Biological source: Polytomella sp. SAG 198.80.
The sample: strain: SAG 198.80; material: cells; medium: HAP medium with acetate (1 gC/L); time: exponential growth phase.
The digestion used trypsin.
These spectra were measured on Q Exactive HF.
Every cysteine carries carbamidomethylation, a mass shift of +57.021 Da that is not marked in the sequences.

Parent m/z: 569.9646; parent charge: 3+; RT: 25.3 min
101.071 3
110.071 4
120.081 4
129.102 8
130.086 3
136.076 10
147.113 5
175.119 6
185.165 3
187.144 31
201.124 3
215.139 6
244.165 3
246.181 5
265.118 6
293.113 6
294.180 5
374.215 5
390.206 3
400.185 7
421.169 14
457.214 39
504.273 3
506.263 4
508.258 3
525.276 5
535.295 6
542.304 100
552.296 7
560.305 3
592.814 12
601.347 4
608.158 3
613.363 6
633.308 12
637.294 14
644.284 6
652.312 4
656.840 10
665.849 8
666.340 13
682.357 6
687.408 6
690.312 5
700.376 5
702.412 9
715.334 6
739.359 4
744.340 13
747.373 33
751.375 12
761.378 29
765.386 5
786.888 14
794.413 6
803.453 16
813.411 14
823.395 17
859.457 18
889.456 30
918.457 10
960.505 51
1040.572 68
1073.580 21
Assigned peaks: 101.071 (immonium Q) | 129.102 (y1-H2O) | 130.086 (y1-NH3) | 136.076 (immonium Y) | 147.113 (y1) | 187.144 (a2) | 215.139 (b2) | 246.181 (y2) | 421.169 (int YEQ) | 504.273 (y4) | 592.814 (y10-NH3++) | 633.308 (y5) | 656.840 (y11-H2O++) | 665.849 (y11++) | 744.340 (y6-NH3) | 747.373 (y12++) | 761.378 (y6) | 889.456 (y7) | 960.505 (y8) | 1073.580 (y9)
Leading candidate: TLYEQLAKQEEEVK
Chance of being right: 0.99
Calculated mass: 1706.8727 Da
Matched intensity: 38%
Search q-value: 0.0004
From protein: Prefoldin subunit 2 (PPAR00522_LOCUS16752, A0A7S0VD46)